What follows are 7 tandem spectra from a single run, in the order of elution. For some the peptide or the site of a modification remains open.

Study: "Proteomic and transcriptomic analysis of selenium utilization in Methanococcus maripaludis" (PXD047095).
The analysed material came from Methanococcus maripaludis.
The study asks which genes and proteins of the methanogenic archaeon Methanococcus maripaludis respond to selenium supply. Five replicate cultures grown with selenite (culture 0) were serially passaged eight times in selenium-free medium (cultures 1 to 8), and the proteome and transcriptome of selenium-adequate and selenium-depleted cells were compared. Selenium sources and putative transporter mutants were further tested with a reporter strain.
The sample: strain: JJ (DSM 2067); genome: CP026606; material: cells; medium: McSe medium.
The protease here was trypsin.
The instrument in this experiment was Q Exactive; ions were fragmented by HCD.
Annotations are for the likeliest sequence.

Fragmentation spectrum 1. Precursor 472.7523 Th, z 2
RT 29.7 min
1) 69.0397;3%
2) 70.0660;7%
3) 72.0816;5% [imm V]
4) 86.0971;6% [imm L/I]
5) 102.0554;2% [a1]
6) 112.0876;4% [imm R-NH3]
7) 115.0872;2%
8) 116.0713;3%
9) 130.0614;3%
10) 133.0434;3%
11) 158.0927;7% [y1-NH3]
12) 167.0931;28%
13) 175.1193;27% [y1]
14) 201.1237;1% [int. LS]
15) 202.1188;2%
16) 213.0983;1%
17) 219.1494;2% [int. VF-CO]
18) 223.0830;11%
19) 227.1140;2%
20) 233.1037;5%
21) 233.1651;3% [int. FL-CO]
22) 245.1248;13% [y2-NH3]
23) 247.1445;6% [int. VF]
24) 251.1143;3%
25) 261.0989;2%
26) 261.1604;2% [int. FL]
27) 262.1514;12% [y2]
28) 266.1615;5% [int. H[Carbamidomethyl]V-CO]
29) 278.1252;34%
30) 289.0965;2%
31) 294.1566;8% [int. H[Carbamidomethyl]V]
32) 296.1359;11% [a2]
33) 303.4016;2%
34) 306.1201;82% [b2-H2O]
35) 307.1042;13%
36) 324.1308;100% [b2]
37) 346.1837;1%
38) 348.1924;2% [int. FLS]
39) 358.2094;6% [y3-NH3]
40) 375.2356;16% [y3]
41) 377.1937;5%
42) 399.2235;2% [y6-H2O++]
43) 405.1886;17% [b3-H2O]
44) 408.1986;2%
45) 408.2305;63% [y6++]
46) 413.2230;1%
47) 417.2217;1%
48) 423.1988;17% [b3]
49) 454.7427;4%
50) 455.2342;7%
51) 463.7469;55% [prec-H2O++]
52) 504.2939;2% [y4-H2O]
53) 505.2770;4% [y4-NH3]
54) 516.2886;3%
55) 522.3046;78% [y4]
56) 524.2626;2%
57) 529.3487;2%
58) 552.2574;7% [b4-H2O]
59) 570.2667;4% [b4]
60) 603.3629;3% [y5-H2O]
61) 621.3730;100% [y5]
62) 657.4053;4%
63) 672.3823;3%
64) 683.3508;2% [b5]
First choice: EH[Carbamidomethyl]VFLSR (0.75)

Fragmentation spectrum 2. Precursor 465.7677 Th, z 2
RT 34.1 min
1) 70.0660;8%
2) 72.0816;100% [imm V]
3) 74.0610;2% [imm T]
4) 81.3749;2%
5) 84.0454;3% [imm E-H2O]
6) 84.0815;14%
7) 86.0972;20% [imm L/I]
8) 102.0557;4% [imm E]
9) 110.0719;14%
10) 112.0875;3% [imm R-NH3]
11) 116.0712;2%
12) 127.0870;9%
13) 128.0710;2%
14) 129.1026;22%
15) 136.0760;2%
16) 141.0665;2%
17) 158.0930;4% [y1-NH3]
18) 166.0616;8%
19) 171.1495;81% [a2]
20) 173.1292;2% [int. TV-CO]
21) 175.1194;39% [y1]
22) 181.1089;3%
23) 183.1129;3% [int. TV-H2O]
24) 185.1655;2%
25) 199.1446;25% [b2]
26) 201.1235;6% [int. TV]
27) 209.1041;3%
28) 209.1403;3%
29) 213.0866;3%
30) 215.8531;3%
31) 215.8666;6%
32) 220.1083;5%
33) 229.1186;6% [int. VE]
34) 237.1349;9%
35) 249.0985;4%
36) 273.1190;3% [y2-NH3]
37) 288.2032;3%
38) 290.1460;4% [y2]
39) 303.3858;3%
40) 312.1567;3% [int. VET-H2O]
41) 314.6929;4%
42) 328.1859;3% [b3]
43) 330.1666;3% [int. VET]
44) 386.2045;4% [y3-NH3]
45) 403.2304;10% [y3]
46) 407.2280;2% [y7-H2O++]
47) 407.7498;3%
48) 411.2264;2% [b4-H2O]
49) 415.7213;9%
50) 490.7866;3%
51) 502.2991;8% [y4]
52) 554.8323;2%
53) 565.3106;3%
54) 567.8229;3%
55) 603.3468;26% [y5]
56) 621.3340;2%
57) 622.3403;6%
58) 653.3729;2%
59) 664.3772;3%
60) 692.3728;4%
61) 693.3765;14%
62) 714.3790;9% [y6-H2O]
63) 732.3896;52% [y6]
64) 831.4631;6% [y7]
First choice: VVETVIDR (0.99)
Error: +2.8 ppm; Bond coverage: 7 of 7; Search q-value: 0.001

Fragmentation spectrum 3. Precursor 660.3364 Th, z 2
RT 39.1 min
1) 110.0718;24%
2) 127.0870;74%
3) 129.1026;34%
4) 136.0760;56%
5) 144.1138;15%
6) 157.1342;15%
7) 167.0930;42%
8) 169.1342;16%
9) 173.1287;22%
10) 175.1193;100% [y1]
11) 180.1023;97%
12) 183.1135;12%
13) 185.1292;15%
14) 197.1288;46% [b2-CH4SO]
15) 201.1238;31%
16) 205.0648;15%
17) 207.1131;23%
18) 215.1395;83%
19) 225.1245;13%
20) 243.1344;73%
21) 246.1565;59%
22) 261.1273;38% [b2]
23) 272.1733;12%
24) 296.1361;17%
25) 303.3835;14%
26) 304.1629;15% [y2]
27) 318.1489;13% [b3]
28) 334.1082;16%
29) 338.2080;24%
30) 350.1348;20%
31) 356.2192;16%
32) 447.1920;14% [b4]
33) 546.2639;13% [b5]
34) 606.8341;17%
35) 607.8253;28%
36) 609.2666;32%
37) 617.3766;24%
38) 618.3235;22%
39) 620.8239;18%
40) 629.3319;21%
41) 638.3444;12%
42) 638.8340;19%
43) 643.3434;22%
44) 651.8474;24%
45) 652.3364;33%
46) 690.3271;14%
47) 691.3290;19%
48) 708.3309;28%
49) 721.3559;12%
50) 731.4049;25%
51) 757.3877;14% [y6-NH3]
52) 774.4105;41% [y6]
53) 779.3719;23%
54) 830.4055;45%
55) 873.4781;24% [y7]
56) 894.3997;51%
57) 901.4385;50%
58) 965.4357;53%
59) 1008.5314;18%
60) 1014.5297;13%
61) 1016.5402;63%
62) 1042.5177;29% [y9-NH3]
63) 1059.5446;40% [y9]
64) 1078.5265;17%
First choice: IM[Oxidation]GEVLGK[Carbamyl]EER (0.70)

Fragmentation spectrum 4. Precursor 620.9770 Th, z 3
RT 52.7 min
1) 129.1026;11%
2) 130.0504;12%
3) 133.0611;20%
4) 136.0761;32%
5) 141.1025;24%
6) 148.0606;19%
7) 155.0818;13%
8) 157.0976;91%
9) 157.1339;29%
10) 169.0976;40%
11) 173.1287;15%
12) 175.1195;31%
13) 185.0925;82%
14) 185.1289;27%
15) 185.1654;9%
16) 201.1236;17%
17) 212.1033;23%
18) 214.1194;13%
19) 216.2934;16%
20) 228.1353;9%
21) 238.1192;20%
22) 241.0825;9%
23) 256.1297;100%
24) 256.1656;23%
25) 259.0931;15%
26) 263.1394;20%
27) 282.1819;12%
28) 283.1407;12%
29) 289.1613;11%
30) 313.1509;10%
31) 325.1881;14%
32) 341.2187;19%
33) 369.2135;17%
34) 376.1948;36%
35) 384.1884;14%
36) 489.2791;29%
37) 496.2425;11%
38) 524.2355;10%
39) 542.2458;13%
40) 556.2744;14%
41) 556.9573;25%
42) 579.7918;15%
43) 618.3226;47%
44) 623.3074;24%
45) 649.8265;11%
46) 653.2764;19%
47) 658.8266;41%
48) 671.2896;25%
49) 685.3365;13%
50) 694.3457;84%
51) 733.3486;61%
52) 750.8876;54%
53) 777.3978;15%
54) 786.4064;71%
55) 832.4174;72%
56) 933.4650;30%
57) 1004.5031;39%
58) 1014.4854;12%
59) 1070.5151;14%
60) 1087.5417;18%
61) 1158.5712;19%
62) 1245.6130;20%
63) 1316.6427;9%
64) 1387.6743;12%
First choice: not identified

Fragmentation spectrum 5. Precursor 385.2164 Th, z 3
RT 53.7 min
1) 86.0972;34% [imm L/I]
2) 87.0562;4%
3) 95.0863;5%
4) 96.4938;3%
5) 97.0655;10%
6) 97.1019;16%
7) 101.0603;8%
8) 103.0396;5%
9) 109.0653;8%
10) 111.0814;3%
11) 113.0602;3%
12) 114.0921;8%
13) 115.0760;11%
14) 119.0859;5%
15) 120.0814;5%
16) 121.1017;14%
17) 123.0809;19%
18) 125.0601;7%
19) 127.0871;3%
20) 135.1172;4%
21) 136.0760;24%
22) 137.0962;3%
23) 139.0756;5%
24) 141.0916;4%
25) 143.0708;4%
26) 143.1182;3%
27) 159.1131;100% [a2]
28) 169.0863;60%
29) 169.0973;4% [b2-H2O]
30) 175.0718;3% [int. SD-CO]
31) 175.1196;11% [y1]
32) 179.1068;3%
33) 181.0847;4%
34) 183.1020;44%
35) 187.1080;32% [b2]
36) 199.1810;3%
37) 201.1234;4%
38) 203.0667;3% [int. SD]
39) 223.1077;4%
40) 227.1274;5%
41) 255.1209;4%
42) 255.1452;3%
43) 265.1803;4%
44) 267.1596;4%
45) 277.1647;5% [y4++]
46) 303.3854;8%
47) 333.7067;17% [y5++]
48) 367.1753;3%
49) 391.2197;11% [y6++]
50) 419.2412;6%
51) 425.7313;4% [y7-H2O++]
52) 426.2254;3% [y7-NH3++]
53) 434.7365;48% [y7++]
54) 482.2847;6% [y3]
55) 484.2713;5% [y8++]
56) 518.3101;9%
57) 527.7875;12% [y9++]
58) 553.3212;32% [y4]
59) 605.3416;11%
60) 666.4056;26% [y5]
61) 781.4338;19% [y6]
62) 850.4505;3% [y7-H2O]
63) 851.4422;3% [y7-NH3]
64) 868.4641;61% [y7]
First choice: VSVSDIAH[Carbamidomethyl]IR (0.75)

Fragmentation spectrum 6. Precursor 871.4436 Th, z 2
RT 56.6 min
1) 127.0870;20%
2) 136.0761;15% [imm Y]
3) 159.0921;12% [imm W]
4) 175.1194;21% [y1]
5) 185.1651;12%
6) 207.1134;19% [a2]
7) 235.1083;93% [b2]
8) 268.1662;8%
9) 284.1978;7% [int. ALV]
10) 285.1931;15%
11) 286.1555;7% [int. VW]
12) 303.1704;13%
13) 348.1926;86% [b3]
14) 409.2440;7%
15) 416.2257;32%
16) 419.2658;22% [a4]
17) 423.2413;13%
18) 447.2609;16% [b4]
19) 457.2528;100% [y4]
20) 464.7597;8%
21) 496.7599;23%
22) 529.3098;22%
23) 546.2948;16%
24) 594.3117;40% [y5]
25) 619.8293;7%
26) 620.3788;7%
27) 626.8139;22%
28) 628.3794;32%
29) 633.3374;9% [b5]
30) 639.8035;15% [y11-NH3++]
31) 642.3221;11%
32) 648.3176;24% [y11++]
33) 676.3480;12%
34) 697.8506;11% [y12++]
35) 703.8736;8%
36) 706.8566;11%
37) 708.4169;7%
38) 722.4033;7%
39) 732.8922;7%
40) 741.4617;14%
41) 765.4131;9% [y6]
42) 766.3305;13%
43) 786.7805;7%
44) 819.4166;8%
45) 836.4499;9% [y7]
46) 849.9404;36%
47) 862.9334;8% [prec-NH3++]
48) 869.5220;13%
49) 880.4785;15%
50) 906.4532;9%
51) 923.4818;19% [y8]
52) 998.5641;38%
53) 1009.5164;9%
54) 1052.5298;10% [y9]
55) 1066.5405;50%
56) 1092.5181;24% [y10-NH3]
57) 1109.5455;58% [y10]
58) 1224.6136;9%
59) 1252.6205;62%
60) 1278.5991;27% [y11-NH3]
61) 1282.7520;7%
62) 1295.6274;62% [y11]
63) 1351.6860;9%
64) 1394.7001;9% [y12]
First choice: YALVWGESAK[Carbamyl]HPGQR (0.90)
Error: +1.7 ppm; Bond coverage: 11 of 14; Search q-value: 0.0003

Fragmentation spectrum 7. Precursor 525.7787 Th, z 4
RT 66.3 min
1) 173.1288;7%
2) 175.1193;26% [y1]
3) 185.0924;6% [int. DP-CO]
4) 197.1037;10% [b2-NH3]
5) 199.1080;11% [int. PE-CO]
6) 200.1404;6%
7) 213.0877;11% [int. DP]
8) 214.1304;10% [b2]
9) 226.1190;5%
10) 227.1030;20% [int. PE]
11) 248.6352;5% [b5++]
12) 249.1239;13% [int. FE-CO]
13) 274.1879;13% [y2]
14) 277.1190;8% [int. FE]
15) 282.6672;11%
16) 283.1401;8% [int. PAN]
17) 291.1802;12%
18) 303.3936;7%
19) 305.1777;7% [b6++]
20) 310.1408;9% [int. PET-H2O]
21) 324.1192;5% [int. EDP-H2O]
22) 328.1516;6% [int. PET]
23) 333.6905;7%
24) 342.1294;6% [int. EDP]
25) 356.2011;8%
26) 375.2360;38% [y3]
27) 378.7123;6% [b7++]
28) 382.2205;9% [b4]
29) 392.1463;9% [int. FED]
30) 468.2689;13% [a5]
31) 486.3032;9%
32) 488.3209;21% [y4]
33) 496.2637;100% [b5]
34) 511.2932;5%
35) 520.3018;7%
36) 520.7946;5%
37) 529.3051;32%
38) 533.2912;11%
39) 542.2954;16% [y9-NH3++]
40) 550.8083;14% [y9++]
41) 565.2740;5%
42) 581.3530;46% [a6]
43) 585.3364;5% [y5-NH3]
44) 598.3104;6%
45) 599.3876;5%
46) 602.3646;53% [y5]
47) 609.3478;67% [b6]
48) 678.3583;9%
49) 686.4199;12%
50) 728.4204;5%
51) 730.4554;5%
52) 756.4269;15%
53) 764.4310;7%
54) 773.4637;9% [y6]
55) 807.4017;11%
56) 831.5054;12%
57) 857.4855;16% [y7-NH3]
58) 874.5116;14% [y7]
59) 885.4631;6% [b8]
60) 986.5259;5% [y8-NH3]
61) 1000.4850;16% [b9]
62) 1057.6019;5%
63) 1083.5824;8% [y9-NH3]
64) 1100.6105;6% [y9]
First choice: GRPANIFEDPETK[Carbamyl]NLTVR (0.90)
Error: +4.6 ppm; Bond coverage: 14 of 17; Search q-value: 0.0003